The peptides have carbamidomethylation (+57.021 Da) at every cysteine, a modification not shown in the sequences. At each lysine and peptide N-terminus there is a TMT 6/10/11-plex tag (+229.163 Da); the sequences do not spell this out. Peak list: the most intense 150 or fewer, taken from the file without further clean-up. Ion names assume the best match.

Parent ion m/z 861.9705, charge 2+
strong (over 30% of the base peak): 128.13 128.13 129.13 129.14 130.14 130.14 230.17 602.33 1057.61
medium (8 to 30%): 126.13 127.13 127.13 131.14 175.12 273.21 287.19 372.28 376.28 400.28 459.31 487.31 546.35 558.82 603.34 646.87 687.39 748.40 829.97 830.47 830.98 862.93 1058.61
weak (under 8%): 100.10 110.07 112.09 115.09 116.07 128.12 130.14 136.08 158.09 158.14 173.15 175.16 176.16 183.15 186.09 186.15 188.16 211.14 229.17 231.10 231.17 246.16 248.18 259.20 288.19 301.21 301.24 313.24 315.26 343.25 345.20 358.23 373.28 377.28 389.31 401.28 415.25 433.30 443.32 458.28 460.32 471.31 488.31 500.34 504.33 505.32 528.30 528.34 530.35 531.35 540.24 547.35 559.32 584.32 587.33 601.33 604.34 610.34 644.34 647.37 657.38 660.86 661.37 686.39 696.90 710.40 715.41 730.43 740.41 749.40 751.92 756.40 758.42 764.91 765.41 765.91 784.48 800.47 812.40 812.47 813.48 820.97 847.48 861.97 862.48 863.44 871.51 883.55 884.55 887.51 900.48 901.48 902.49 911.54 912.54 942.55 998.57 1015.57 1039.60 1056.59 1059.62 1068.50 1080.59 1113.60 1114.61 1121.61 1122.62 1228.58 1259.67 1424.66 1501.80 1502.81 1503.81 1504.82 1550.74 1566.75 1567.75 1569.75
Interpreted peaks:
376.28: y1 +K
610.34: y3 +SM(ox)
812.40: y5 +SD
1121.61: y8 +PLV
287.19: b1 +G
400.28: b2 +I
487.31: b3 +S
602.33: b4 +D
812.47: b6 +PL
911.54: b7 +V
998.57: b8 +S
1113.60: b9 +D
546.35: y3-CH4SO
661.37: y4-CH4SO
748.40: y5-CH4SO
847.48: y6-CH4SO
1057.61: y8-CH4SO
1259.67: y10-CH4SO
584.32: b4-H2O
259.20: a1
372.28: a2
459.31: a3
784.48: a6
883.55: a7
829.97: p-CH4SO(2+)
861.97: p(2+)
230.17: intact tag
126.13: reporter ion
127.13: reporter ion
127.13: reporter ion
128.12: reporter ion
128.13: reporter ion
128.13: reporter ion
129.13: reporter ion
129.14: reporter ion
130.14: reporter ion
130.14: reporter ion
130.14: reporter ion
131.14: reporter ion
231.17: intact tag 13C
288.19: b1 13C
373.28: a2 13C
377.28: y1 13C
401.28: b2 13C
460.32: a3 13C
488.31: b3 13C
547.35: y3-CH4SO 13C
603.34: b4 13C
604.34: b4 13C2
749.40: y5-CH4SO 13C
813.48: b6 13C
830.47: p-CH4SO(2+) 13C
830.98: p-CH4SO(2+) 13C2
884.55: a7 13C
912.54: b7 13C
1058.61: y8-CH4SO 13C
1059.62: y8-CH4SO 13C2
1114.61: b9 13C
1122.62: y8 13C
Peptide matches:
1) GISDPLVSDSM(ox)K [secure, 99%]
Formula: C68[13C]8H129N15[15N]2O25S; Calculated monoisotopic mass: 1721.9275 Da; Matched intensity: 75%; Cleavages seen: 9 of 11; Taxon: Mus musculus; Peptide ends: one end was not made by the enzyme; Stretches of unproven order: P5-L6, S10-M11

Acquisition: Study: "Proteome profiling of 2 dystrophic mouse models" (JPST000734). Source organism: Mus musculus. The sample: strain: C57BL/6 background; material: tibialis anterior muscle; health: mixed: healthy and Duchenne muscular dystrophy models; time: 16 weeks of age; multiplexed genotypes: wild type, mdx, mdx52 (3 mice each); fraction: IEF fraction 25. Proteins were subjected to digestion with trypsin. MS instrument: Q Exactive | fragmentation: HCD.